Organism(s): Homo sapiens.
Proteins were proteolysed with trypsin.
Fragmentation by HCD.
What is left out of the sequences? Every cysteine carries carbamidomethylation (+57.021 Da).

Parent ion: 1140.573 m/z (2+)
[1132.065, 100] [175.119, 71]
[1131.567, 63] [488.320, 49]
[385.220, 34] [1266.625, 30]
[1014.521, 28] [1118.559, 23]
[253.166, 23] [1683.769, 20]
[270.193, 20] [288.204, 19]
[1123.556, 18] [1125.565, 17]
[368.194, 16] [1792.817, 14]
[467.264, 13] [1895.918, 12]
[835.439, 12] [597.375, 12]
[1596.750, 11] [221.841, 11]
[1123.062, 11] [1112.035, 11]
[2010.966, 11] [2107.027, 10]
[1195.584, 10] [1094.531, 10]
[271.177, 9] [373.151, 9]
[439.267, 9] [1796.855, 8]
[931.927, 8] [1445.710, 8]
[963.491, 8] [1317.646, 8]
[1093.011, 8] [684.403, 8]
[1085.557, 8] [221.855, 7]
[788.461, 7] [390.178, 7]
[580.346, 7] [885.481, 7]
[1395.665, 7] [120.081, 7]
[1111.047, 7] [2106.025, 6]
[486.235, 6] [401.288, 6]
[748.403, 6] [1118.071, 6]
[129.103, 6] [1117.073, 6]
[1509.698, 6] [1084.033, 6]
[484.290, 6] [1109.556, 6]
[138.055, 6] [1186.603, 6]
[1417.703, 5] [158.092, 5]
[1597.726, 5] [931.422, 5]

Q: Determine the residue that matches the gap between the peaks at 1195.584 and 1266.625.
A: The separation is 71.041, consistent with alanine (A) at residue mass 71.037.

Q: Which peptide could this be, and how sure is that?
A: LRDVLSSNEATMQSMESLLR
Probability: 99%
Lower-ranked matches: none

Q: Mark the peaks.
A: 1132.065 (precursor-NH3++); 175.119 (y1); 1131.567 (precursor-H2O++); 488.320 (y4); 385.220 (b3); 1266.625 (y11); 1014.521 (b9); 253.166 (b2-NH3); 1683.769 (y15); 270.193 (b2); 288.204 (y2); 368.194 (b3-NH3); 1792.817 (b16); 467.264 (b4-NH3); 1895.918 (y17); 835.439 (y7); 597.375 (b5); 1596.750 (y14); 2010.966 (y18); 2107.027 (b19 13C); 1195.584 (y10); 1094.531 (y9); 271.177 (y2-NH3); 1796.855 (y16); 931.927 (b17-NH3++); 1445.710 (b13); 963.491 (y8); 1317.646 (b12); 684.403 (b6); 1085.557 (b10); 580.346 (b5-NH3); 885.481 (b8); 1395.665 (y12); 2106.025 (b19); 401.288 (y3); 748.403 (y6); 1509.698 (y13); 1084.033 (y19++); 484.290 (b4); 1186.603 (b11); 158.092 (y1-NH3); 931.422 (b17-H2O++)

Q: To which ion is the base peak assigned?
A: m/z 1132.065 is assigned as precursor-NH3++, that is, the whole peptide after loss of ammonia.

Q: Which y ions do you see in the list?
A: y1, y2, y3, y4, y6, y7, y8, y9, y10, y11, y12, y13, y14, y15, y16, y17, y18 and y19.

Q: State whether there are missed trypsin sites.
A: Cleavage did not occur after R2; the total is 1.

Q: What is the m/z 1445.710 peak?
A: m/z 1445.710 corresponds to b13, i.e. the first 13 residues (LRDVLSSNEATMQ), charge 1+.